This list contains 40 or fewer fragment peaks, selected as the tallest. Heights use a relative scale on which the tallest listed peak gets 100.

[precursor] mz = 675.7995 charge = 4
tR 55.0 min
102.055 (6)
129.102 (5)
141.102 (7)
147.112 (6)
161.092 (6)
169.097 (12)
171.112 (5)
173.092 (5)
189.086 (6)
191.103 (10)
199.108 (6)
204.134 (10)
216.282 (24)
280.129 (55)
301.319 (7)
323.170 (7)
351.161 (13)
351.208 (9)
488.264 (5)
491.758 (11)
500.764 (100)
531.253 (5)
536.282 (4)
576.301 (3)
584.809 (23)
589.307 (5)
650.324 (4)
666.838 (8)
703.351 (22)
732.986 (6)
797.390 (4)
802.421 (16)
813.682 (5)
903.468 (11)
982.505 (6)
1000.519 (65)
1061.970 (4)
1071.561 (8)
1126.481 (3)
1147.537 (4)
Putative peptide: TSEVNCYRCGESGHLARECTIEATA [60%]
Fragment annotation: E immonium = 102.055 | a2 = 161.092 | y2-H2O = 173.092 | b2 = 189.086 | y2 = 191.103 | y11^2+ = 589.307 | b20^3+ = 732.986 | b22^3+ = 813.682

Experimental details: The sample material stems from Mus musculus. Experimental condition: strain: C57BL/10J; extract: SDS lysate, MED FASP LysC and trypsin digest. Protease for the digest: trypsin. Setup: Q Exactive HF, HCD.